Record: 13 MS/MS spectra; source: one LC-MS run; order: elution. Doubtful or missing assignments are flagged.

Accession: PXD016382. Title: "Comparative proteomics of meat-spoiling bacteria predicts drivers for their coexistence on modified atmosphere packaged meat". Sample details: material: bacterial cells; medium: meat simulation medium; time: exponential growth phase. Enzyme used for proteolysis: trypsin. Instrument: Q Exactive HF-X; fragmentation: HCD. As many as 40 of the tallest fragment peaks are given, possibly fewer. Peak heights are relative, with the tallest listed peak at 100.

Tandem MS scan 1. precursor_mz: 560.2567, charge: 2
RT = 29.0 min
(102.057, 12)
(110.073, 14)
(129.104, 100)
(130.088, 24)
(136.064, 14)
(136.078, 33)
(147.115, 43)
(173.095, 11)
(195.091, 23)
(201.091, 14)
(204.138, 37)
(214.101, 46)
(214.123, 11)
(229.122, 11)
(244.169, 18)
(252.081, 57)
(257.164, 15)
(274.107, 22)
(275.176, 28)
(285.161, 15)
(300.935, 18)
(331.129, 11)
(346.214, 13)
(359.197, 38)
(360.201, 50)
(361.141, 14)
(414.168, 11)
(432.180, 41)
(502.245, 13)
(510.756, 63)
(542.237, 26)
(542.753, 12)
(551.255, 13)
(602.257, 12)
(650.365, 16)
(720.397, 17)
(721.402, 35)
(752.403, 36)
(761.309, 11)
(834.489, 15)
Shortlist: no reliable match

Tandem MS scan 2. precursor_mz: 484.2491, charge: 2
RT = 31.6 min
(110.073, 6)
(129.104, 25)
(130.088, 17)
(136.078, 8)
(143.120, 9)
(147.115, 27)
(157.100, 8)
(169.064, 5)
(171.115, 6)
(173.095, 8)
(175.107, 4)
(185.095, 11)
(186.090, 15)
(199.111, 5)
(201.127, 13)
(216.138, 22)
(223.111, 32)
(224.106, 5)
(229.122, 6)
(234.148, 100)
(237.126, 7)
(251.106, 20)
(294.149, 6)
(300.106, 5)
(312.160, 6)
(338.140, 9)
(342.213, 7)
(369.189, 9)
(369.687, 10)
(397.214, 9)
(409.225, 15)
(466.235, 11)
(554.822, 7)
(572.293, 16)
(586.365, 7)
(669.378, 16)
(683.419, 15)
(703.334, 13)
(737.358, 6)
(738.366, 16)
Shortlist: unassigned

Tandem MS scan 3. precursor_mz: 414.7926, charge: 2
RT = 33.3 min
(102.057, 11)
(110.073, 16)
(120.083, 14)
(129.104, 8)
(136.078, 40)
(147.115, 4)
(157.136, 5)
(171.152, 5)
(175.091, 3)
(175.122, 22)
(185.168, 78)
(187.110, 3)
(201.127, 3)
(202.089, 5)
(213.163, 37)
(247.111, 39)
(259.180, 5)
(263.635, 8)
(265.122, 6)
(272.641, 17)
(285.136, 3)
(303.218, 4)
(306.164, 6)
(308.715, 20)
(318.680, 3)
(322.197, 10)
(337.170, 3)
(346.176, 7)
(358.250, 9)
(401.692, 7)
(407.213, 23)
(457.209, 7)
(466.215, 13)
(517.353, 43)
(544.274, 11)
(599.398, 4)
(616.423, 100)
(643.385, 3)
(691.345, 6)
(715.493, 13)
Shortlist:
1) LVVTLKR [likely]
Identified fragments: {"175.122": "y1 +R", "303.218": "y2 +K", "517.353": "y4 +TL", "259.180": "y4^2+", "616.423": "y5 +V", "308.715": "y5^2+", "715.493": "y6 +V", "358.250": "y6^2+", "213.163": "b2 +LV", "599.398": "y5-NH3", "185.168": "a2", "201.127": "int. VT"}

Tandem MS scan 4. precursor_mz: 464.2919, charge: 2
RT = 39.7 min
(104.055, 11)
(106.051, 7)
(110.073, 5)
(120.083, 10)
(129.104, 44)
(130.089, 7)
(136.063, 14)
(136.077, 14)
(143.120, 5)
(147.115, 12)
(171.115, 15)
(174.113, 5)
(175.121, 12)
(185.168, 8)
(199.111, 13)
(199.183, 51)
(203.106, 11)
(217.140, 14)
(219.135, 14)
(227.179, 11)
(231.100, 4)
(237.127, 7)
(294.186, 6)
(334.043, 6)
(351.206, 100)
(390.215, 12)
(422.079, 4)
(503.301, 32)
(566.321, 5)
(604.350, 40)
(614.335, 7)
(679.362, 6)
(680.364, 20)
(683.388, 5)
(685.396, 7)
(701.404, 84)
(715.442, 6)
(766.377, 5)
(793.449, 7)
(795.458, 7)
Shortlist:
1) LLPTIQSR [probable]
Identified fragments: {"175.121": "y1 +R", "390.215": "y3 +QS", "503.301": "y4 +I", "604.350": "y5 +T", "701.404": "y6 +P", "351.206": "y6^2+", "227.179": "b2 +LL", "683.388": "y6-H2O", "199.183": "a2", "171.115": "int. PT-CO", "199.111": "int. PT"}

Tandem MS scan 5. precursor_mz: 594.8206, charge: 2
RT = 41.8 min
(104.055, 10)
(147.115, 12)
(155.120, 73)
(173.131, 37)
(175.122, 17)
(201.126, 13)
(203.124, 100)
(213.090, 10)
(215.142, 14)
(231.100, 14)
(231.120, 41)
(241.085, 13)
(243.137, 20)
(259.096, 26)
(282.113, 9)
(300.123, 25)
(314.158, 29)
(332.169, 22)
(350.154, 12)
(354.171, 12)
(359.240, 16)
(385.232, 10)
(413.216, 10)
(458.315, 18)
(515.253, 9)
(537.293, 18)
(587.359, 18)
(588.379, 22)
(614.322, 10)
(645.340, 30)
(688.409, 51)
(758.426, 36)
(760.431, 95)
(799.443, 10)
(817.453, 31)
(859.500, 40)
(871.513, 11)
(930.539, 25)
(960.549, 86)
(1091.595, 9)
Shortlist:
1) DTTLINENIR [probable]
Source protein: Translation initiation factor IF-3 (infC, A0A291KE11)
Location: 27-36
Identified fragments: {"175.122": "y1 +R", "645.340": "y5", "758.426": "y6 +I", "871.513": "y7 +L", "300.123": "b3-H2O"}
Likely co-fragmented peptide: EELETEVAIR [z=2] - b2 259.096, y4 458.315, y5 587.359, y6 688.409, y7 817.453, y8 930.539

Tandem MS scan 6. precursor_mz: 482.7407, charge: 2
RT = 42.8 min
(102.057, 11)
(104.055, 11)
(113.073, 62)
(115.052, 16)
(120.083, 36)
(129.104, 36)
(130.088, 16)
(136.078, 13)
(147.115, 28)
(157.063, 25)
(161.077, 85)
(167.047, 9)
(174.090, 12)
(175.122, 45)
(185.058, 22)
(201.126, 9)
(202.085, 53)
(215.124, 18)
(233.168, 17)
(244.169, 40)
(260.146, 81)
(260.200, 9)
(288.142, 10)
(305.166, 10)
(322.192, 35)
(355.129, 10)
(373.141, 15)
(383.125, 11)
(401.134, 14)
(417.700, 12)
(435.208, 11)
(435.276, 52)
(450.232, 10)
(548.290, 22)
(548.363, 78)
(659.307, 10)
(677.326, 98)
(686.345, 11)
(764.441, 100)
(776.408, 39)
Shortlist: none found

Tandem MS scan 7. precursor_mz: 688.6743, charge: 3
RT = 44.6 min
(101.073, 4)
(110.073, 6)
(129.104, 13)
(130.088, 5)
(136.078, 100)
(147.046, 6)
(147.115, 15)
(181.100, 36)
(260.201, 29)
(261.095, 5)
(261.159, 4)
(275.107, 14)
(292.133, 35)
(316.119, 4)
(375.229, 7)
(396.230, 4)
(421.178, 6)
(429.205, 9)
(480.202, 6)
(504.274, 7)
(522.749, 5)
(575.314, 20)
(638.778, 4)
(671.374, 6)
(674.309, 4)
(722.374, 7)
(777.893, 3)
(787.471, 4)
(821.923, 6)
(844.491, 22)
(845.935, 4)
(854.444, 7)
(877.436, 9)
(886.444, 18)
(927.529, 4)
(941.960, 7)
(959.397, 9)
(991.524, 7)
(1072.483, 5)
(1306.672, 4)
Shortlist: not identified

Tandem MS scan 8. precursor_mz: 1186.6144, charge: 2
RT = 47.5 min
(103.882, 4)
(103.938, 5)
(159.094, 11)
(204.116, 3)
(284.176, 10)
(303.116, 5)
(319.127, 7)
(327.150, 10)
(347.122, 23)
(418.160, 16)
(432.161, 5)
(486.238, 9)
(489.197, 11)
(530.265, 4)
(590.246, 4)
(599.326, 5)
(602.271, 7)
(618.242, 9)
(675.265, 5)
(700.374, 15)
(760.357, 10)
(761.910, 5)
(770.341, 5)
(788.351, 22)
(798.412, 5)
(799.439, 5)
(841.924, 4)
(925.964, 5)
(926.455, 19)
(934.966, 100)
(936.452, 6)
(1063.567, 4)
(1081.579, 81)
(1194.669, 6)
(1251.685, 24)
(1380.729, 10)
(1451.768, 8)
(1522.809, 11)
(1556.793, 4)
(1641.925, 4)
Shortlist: no confident match

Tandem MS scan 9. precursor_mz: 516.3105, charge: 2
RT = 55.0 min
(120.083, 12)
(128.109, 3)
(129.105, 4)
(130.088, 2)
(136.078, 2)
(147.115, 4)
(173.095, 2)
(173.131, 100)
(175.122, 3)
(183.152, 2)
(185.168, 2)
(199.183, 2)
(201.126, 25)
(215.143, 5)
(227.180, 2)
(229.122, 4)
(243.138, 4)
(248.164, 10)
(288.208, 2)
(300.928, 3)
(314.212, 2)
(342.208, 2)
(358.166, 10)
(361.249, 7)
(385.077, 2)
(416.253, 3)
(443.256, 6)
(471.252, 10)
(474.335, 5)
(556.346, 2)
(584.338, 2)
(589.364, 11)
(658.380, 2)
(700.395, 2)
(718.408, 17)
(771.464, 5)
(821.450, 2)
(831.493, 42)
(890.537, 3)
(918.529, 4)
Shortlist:
1) SILEDIITK [confident]
Identified fragments: {"147.115": "y1 +K", "248.164": "y2 +T", "361.249": "y3 +I", "474.335": "y4 +I", "589.364": "y5 +D", "718.408": "y6 +E", "831.493": "y7 +L", "416.253": "y7^2+", "201.126": "b2 +SI", "314.212": "b3 +L", "443.256": "b4 +E", "129.105": "y1-H2O", "130.088": "y1-NH3", "700.395": "y6-H2O", "173.131": "a2", "199.183": "int. IL-CO", "215.143": "int. IT", "227.180": "int. IL", "229.122": "int. DI", "243.138": "int. LE", "342.208": "int. DII", "358.166": "int. LED", "471.252": "int. ILED"}

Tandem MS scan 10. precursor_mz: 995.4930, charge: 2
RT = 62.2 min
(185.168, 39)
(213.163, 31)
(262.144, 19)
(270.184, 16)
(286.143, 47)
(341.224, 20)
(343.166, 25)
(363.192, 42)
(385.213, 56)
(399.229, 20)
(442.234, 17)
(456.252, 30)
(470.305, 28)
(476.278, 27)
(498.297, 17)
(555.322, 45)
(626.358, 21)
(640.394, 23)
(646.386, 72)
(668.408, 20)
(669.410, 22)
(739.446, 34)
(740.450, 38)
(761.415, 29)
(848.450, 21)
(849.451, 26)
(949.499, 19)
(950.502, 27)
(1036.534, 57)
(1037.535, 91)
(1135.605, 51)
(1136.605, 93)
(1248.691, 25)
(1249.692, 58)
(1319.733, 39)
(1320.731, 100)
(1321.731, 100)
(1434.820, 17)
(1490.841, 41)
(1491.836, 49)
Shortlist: not identified

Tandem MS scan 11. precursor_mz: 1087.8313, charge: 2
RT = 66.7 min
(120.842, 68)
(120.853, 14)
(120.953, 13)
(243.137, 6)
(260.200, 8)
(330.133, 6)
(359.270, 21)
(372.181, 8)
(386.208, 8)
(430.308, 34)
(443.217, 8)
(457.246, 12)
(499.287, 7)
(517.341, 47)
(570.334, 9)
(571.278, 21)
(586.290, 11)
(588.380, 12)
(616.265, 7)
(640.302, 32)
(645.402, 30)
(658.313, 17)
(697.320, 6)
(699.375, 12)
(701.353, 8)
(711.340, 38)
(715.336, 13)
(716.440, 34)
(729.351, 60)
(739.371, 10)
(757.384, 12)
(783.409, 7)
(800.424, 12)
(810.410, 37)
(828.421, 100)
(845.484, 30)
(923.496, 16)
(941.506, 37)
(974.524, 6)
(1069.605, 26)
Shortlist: not identified

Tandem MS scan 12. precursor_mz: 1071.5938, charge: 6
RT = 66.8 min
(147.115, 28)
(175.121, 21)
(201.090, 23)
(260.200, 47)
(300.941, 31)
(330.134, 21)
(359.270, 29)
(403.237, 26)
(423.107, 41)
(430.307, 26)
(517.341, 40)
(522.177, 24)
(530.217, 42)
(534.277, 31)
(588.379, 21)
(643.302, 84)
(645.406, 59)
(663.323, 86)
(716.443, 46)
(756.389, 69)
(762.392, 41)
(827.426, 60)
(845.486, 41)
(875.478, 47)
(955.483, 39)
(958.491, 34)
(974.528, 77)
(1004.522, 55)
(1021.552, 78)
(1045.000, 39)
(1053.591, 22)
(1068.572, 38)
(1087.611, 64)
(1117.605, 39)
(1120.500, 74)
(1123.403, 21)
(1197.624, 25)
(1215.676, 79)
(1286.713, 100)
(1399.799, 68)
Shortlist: none found

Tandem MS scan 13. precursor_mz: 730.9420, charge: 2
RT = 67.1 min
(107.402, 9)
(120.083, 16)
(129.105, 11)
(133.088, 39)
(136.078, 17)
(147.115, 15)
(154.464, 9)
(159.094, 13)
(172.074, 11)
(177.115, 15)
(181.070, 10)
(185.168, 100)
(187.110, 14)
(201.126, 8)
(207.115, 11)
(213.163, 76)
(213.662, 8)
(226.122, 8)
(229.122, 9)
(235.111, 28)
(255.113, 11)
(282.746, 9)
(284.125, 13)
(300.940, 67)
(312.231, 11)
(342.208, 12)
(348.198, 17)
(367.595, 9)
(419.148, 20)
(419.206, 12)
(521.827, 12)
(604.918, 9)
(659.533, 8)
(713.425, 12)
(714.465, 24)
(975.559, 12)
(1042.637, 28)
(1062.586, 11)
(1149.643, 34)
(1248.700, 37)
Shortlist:
1) VIVSSFNPLMLLK [probable]
Source protein: Glycerophosphoryl diester phosphodiesterase (CNY62_07240, A0A1D2LG44)
Location: 142-154
Identified fragments: {"147.115": "y1 +K", "714.465": "y6", "975.559": "y8 +FN", "1062.586": "y9 +S", "1149.643": "y10 +S", "1248.700": "y11 +V", "213.163": "b2 +VI", "312.231": "b3 +V", "129.105": "y1-H2O", "185.168": "a2", "187.110": "int. VS", "207.115": "int. SF-CO", "235.111": "int. SF", "120.083": "immonium F"}